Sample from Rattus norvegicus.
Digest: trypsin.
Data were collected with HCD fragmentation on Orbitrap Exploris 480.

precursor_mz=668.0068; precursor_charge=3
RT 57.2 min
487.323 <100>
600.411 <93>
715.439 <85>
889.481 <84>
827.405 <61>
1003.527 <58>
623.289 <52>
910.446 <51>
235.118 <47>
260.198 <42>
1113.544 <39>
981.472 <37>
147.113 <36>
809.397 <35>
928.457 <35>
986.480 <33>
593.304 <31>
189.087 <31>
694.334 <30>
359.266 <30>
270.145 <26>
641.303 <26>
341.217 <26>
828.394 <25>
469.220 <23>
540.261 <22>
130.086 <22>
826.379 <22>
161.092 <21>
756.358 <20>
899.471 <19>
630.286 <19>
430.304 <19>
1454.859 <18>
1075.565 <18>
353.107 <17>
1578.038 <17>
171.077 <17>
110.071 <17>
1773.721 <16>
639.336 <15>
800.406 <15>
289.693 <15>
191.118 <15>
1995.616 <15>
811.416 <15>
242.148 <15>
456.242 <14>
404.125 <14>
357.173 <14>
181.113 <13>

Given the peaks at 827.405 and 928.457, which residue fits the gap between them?
The gap comes to 101.052. The residue that fits is threonine (T), residue mass 101.048.

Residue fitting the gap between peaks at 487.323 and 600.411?
Here the gap is 113.088, a match for leucine or isoleucine (L/I) with its residue mass of 113.084.

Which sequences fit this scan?
STVPHAYATANC[Propionamide]DLGAVLK
Estimated confidence: probable
Lower-ranked matches: -

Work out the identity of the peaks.
110.071 H immonium
130.086 y1-NH3
147.113 y1
161.092 a2
171.077 b2-H2O
189.087 b2
235.118 int. PH
242.148 int. LGA
260.198 y2
270.145 b3-H2O
341.217 int. LGAV
359.266 y3
404.125 int. NC[Propionamide]D
430.304 y4
469.220 int. PHAY
487.323 y5
540.261 int. PHAYA
593.304 b6
600.411 y6
641.303 int. PHAYAT
715.439 y7
756.358 b7
800.406 y15-H2O²⁺
809.397 y15²⁺
827.405 b8
889.481 y8
910.446 b9-H2O
928.457 b9
981.472 b10-H2O
1003.527 y9
1113.544 b11

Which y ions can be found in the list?
y1, y2, y3, y4, y5, y6, y7, y8, y9 and y15.

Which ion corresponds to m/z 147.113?
At m/z 147.113 the ion is y1, which denotes the last residue (K), charge 1+.

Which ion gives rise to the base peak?
The ion observed at m/z 487.323 is y5. It represents the last 5 residues (GAVLK), charge 1+.